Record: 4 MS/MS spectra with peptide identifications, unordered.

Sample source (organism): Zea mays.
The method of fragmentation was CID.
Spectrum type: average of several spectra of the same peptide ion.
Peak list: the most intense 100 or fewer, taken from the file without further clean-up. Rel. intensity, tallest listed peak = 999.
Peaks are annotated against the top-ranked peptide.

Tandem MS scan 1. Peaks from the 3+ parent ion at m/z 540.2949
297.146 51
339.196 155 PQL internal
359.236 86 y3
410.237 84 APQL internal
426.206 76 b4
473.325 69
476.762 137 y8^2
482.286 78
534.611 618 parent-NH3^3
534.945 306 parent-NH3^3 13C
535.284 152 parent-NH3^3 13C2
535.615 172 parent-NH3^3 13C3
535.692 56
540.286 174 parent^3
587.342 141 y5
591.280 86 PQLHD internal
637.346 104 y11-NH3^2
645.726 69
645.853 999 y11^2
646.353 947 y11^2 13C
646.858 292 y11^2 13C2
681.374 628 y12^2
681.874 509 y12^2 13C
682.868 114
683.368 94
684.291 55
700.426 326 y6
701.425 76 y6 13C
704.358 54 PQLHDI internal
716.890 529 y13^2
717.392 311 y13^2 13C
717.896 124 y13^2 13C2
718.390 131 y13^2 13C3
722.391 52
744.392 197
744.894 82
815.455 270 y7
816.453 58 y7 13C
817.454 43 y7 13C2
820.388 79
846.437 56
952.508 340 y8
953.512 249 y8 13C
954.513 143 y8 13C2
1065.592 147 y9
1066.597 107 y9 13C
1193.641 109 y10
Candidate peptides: {"WAAPQLHDIDLLAR": 0.99}
Molecular formula: C74H115N21O20 | Share of listed intensity explained: 89% | Bonds covered: 10 of 13

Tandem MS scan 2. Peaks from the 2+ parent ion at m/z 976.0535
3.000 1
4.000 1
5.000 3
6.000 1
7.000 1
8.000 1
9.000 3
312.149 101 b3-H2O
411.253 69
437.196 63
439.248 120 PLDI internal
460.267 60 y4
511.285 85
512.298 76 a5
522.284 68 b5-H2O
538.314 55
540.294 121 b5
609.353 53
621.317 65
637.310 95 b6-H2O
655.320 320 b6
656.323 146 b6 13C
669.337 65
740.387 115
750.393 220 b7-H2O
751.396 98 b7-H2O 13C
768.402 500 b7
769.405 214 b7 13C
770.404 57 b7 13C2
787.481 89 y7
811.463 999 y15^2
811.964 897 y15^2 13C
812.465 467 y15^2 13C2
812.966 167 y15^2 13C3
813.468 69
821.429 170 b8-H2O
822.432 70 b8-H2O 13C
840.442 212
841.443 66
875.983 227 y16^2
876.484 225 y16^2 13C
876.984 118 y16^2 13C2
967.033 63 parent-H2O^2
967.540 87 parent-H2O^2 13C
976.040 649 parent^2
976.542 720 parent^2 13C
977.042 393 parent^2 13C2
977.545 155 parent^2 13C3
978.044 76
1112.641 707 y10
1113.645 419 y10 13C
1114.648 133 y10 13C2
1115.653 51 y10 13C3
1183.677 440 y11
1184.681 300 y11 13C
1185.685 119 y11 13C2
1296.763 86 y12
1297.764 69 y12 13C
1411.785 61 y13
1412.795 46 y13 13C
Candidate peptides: {"VTEPLDIAPEVTLLEALK": 0.90}
Molecular formula: C89H151N19O29 | Share of listed intensity explained: 91% | Bonds covered: 8 of 17

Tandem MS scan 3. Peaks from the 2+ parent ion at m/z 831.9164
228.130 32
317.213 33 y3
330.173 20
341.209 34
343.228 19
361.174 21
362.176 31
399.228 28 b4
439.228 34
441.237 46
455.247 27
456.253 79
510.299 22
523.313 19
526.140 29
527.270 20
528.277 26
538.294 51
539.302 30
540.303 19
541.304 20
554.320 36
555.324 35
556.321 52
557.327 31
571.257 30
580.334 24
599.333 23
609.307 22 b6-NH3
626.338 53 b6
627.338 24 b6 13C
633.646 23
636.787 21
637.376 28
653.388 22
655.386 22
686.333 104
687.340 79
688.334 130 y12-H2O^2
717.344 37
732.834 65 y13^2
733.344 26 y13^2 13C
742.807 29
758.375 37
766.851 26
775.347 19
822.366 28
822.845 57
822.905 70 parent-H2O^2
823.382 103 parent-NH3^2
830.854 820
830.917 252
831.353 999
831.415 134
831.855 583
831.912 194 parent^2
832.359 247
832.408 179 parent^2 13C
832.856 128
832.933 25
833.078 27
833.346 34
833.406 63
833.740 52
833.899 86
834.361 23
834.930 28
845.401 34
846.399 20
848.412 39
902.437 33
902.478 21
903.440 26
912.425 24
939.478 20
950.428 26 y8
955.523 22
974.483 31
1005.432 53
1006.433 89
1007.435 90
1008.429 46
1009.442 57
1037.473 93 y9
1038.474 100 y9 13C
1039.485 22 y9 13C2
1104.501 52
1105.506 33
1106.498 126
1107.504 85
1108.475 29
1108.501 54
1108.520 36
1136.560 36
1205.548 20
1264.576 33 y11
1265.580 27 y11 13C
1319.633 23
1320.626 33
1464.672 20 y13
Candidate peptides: {"VVAENLSDEEIM[Oxidation]GLK": 0.99}
Molecular formula: C70H119N17O27S | Share of listed intensity explained: 17% | Bonds covered: 5 of 14

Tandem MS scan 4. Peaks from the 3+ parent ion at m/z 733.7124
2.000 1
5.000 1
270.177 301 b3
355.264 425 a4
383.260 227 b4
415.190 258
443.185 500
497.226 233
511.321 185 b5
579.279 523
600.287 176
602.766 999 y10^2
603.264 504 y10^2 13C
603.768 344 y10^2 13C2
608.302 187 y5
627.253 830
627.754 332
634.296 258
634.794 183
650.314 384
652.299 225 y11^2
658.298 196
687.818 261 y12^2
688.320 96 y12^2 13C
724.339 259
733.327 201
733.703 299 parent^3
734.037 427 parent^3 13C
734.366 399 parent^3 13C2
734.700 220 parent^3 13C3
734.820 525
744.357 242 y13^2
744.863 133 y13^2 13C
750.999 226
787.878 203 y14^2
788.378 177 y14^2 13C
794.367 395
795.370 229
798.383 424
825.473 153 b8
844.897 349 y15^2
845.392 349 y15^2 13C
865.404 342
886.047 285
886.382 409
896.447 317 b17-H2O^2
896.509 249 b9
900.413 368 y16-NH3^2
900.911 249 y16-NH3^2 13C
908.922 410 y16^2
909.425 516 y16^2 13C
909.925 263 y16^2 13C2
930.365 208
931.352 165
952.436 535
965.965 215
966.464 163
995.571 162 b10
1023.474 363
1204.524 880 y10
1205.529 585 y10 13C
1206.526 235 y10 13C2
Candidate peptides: {"VGLIQNSIAVPTTC[Carbamidomethyl]HFADQK": 0.90}
Molecular formula: C96H155N27O30S | Share of listed intensity explained: 55% | Bonds covered: 9 of 19